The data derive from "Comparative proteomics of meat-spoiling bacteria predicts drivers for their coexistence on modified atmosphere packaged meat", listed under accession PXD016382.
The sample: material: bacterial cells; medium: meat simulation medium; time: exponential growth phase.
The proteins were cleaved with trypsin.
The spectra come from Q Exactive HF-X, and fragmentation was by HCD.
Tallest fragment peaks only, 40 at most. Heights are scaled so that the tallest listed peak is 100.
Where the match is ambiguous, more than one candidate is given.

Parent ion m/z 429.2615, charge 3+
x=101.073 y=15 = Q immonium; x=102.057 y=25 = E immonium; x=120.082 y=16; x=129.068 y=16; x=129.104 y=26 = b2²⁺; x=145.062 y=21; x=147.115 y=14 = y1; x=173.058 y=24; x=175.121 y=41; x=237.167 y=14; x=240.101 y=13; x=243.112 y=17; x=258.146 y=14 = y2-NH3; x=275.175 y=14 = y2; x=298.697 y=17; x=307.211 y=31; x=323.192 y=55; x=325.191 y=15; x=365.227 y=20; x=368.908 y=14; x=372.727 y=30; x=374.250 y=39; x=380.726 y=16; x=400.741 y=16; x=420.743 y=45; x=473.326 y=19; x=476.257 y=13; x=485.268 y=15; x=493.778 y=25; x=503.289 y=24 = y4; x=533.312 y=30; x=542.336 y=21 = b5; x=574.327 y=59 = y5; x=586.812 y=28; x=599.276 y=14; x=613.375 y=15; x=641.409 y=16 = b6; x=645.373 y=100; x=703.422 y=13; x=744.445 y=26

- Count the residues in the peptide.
  It has 12 residues.

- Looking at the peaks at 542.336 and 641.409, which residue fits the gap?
  gap=99.073; residue=valine (V); residue mass=99.068

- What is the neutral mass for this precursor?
  That works out to 1284.763 Da: (m/z − 1.00728) × 3.

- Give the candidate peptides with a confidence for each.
  KKVADVAAEVQK
P(correct): 0.99
Close rivals: none in contention

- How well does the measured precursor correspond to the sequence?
  The expected m/z is 429.2540, making the error +17.5 ppm.